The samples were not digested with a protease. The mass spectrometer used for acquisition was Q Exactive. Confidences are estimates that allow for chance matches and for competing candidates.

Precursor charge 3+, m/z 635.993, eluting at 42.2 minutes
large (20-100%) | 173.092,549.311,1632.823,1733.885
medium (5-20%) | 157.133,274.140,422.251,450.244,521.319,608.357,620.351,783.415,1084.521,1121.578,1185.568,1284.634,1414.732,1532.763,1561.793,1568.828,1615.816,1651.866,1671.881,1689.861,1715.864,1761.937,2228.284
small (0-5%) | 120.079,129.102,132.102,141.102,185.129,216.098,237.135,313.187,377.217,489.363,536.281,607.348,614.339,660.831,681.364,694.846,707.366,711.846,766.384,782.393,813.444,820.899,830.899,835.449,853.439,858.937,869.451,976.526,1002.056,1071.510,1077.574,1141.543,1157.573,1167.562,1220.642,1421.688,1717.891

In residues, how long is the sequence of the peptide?
Its length is 17 residues.

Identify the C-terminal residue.
Glycine, written G.

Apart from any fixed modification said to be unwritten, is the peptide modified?
Yes, as follows: oxidation on M8.

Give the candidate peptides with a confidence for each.
ALQHVAYM[Oxidation]NTLRFATPG
Estimated confidence: very high, 99%
Other candidates: none found

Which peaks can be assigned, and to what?
y2 173.09
b14 1632.82
b15 1733.89
b5 549.31
b13 1561.79
b15-H2O 1715.86
b12 1414.73
b4 450.24
b14-CH4SO 1568.83
b6 620.35
b14-NH3 1615.82
b7 783.42
a4 422.25
y3 274.14
a5 521.32
a2 157.13
int NT 216.10
b15-NH3++ 858.94
b3 313.19
b7-NH3 766.38
b2 185.13
y9 976.53
immonium F 120.08
int HV 237.14

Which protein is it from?
Calsyntenin-3 (CLSTN3, Q9BQT9), residues 589 to 605.

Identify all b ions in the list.
b2, b3, b4, b5, b6, b7, b12, b13, b14 and b15.

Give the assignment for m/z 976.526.
The ion at m/z 976.526 is y9, corresponding to the last 9 residues (NTLRFATPG), charge 1+.